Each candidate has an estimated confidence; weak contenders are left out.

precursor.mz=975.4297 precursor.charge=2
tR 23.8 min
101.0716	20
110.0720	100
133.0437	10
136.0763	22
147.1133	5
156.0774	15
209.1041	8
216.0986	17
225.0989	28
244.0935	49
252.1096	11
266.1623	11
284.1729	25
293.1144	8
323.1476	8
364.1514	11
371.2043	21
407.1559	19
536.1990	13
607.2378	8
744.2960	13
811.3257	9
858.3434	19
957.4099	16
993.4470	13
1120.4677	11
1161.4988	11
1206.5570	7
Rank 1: [Carbamidomethyl]-ADYEAHNVYAC[Carbamidomethyl]EVSHK - likely
Labelled peaks: 147.1133 y_1 +K | 284.1729 y_2 +H | 371.2043 y_3 +S | 993.4470 y_8 | 1206.5570 y_10 +NV | 244.0935 b_2 +[Carbamidomethyl]-AD | 407.1559 b_3 +Y | 536.1990 b_4 +E | 607.2378 b_5 +A | 744.2960 b_6 +H | 858.3434 b_7 +N | 957.4099 b_8 +V | 1120.4677 b_9 +Y | 266.1623 y_2-H2O | 101.0716 a_1 | 216.0986 a_2 | 209.1041 int. AH | 225.0989 int. SH | 252.1096 int. HN | 293.1144 int. YE | 323.1476 int. AHN | 364.1514 int. YEA | 110.0720 H immonium | 133.0437 C(cam) immonium | 136.0763 Y immonium

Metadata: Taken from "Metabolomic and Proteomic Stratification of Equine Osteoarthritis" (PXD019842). This one is from Equus caballus. Conditions of this sample: material: synovial fluid; extract: native (no depletion). Protease used: trypsin. Run on Q Exactive.